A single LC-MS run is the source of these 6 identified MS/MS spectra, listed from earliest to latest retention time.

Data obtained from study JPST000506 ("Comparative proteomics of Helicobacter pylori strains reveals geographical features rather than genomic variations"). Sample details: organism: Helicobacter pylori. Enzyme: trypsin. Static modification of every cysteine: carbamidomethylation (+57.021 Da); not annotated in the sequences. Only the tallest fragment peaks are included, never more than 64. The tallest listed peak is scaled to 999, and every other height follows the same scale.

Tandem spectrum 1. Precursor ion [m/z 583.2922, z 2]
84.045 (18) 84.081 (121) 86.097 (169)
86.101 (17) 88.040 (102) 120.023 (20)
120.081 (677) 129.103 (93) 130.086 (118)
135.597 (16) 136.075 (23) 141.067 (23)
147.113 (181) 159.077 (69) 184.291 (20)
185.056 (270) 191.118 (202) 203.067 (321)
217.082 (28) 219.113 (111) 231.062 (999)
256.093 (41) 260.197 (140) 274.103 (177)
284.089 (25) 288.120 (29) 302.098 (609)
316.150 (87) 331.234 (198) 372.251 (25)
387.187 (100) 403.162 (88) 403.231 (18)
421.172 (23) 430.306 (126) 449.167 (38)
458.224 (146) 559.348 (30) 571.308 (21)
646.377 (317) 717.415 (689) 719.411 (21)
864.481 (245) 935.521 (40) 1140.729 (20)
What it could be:
- DDAFASEVALK (confidence 99%)
Modified residues: none; Calculated mass: 1164.5663 Da; Precursor error: +3.1 ppm; Residues the ladder does not order: none
Fragment matches:
84.05 E-H2O immonium
84.08 K-NH3 immonium
86.10 L/I immonium
88.04 a1
120.08 F immonium
129.10 y1-H2O
130.09 y1-NH3
141.07 int AS-H2O
147.11 y1
159.08 int AS
191.12 int AF-CO
203.07 a2
217.08 int SE
219.11 int AF
231.06 b2
260.20 y2
274.10 a3
284.09 b3-H2O
288.12 int ASE
302.10 b3
316.15 int SEV
331.23 y3
387.19 int ASEV
421.17 a4
430.31 y4
449.17 b4
559.35 y5
646.38 y6
717.42 y7
864.48 y8
935.52 y9

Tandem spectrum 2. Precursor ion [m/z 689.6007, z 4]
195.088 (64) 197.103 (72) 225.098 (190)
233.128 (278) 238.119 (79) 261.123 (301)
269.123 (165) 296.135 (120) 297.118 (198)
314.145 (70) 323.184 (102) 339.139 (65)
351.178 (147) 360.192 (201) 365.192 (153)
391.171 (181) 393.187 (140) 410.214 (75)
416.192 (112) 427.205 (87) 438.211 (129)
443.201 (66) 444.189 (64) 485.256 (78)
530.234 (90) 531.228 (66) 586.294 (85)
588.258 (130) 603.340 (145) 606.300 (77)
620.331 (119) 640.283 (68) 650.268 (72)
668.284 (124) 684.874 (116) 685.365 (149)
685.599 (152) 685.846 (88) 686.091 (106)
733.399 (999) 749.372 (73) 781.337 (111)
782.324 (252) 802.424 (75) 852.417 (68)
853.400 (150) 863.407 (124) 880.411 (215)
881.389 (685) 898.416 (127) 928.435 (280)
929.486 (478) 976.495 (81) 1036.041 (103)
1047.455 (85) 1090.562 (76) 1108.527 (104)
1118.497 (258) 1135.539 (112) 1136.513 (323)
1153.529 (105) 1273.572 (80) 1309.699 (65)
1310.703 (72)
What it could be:
- QGGAFSHGGVPSAHPYVLLNYTGNRR (confidence 90%)
Modified residues: none; Calculated mass: 2754.3739 Da; Precursor error: -0.1 ppm; Residues the ladder does not order: Q1-A4, F5-H7, G8-V10, P11-A13, Y16-Y21, T22-R26
Fragment matches:
195.09 int HG
225.10 b3-H2O
233.13 int PY-CO
261.12 int PY
296.14 b4-H2O
297.12 b4-NH3
314.15 b4
339.14 int SHGG
351.18 int HGGV
360.19 int PYV
391.17 b9-H2O²⁺
393.19 int PSAH
443.20 b5-H2O
444.19 b5-NH3
485.26 y4-NH3
530.23 b6-H2O
531.23 b6-NH3
603.34 y5
668.28 b7-NH3
684.87 y11²⁺
733.40 y12²⁺
749.37 y6-NH3
781.34 b9-H2O
782.32 b9-NH3
863.41 y7-NH3
880.41 b10-H2O
881.39 b10-NH3
898.42 b10
929.49 y16²⁺
976.50 y8-NH3
1036.04 y19²⁺
1135.54 b13-H2O
1136.51 b13-NH3
1153.53 b13
1273.57 b14-NH3

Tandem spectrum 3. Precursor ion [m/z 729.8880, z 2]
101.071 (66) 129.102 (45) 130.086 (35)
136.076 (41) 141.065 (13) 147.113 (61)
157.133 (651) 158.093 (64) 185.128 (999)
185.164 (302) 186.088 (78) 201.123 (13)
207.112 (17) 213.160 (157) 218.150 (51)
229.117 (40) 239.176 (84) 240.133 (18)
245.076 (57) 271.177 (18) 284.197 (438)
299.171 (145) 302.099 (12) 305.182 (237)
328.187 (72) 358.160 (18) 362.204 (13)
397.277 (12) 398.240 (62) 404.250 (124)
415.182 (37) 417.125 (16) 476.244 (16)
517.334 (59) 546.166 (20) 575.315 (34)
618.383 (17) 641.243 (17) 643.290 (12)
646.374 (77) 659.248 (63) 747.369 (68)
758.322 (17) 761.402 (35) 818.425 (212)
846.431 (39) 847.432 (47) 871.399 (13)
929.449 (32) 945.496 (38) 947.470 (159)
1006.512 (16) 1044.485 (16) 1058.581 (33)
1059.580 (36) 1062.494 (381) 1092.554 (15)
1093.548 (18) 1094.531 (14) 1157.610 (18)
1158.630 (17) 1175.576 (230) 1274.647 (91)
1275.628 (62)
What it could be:
- AIVLDEGDELVSAK (confidence 99%)
Modified residues: none; Calculated mass: 1457.7613 Da; Precursor error: +0.1 ppm; Residues the ladder does not order: A1-I2
Fragment matches:
129.10 y1-H2O
130.09 y1-NH3
147.11 y1
157.13 a2
185.13 b2
185.16 int IV-CO
201.12 y2-NH3
213.16 int IV
218.15 y2
229.12 int LD
245.08 int DE
284.20 b3
302.10 int DEG
305.18 y3
328.19 int VLD
358.16 int LDE
397.28 b4
404.25 y4
415.18 int LDEG
417.13 int DEGD
517.33 y5
646.37 y6
761.40 y7
818.43 y8
929.45 y9-H2O
947.47 y9
1044.49 y10-H2O
1062.49 y10
1175.58 y11
1274.65 y12

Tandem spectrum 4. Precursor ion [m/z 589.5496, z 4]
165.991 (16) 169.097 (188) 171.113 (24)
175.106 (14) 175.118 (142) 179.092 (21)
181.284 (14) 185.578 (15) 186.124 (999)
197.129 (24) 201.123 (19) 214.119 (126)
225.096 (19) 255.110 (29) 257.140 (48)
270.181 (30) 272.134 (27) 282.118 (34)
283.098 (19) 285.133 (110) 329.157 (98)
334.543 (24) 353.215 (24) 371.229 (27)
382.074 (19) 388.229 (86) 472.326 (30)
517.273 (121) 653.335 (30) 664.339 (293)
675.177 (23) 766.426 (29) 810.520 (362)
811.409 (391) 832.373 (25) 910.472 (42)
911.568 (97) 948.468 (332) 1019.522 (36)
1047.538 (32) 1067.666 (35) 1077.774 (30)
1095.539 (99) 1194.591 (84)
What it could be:
- NVGDRPVQIGSHFHFFEVNR (confidence 90%)
Modified residues: none; Calculated mass: 2354.1668 Da; Precursor error: +1.0 ppm; Residues the ladder does not order: N1-V2, G3-H12, V18-N19
Fragment matches:
171.11 int IG
175.12 y1
186.12 a2
197.13 int PV
214.12 b2
225.10 int SH
257.14 int HF-CO
272.13 y2-NH3
282.12 int GSH
285.13 int HF
329.16 int GDR
388.23 y3
517.27 y4
664.34 y5
811.41 y6
948.47 y7
1019.52 b10-NH3
1095.54 y8

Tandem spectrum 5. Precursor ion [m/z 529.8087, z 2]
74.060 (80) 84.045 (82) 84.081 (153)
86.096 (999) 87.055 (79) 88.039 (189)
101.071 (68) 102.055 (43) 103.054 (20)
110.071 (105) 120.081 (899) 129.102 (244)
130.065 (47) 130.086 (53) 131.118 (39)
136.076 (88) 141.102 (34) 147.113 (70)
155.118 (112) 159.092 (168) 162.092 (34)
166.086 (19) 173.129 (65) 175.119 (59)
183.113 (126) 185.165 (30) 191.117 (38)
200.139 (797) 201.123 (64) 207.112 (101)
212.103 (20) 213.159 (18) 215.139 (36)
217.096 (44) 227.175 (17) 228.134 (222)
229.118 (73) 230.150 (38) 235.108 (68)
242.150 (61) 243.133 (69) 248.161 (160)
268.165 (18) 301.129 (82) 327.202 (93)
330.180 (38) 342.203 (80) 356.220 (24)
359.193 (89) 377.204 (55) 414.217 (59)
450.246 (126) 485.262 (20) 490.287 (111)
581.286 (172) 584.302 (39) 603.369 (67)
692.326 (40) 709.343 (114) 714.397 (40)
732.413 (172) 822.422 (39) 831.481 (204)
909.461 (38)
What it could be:
- NLVEILETK (confidence 99%)
Modified residues: none; Calculated mass: 1057.6019 Da; Precursor error: +0.9 ppm; Residues the ladder does not order: N1-L2
Fragment matches:
74.06 T immonium
84.05 E-H2O immonium
84.08 K-NH3 immonium
86.10 L/I immonium
87.06 a1
102.06 E immonium
129.10 y1-H2O
130.09 y1-NH3
147.11 y1
185.17 int LV-CO
200.14 a2
201.12 int VE-CO
213.16 int LV
215.14 int EI-CO
227.18 int IL
228.13 b2
229.12 int VE
230.15 y2-H2O
243.13 int EI
248.16 y2
327.20 b3
342.20 int LVE
356.22 int EIL
359.19 y3-H2O
377.20 y3
485.26 int EILE
490.29 y4
603.37 y5
714.40 y6-H2O
732.41 y6
831.48 y7
Probably co-isolated: FSLQMGAFR, 2+, precursor 528.77. Ions: y1 175.12, b2 235.11, y4 450.25, y5 581.29, y6 709.34, y8 909.46

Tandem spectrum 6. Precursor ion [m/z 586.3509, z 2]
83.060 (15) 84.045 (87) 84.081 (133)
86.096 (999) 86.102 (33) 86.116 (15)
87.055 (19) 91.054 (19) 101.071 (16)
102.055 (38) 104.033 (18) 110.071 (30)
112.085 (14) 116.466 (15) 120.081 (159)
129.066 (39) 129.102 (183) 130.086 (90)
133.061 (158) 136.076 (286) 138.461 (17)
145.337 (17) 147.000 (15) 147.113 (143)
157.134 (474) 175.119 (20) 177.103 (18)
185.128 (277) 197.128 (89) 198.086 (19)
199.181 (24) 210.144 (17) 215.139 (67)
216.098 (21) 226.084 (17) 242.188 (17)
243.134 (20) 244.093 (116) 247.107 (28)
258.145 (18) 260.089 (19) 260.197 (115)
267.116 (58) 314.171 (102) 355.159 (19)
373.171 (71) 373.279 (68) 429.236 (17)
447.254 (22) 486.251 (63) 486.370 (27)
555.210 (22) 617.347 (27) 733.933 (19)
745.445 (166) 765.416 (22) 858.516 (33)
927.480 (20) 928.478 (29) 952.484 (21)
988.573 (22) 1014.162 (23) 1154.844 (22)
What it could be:
- AIEIGSDLIIK (confidence 99%)
Modified residues: none; Calculated mass: 1170.6860 Da; Precursor error: +1.1 ppm; Residues the ladder does not order: A1-I2, G5-D7
Fragment matches:
84.05 E-H2O immonium
84.08 K-NH3 immonium
86.10 L/I immonium
102.06 E immonium
129.10 y1-H2O
130.09 y1-NH3
147.11 y1
157.13 a2
185.13 b2
215.14 int IE-CO
242.19 y2-H2O
243.13 int IE
258.15 int IGS
260.09 int GSD
260.20 y2
314.17 b3
373.17 int IGSD
373.28 y3
429.24 int SDLI
486.37 y4
745.45 y7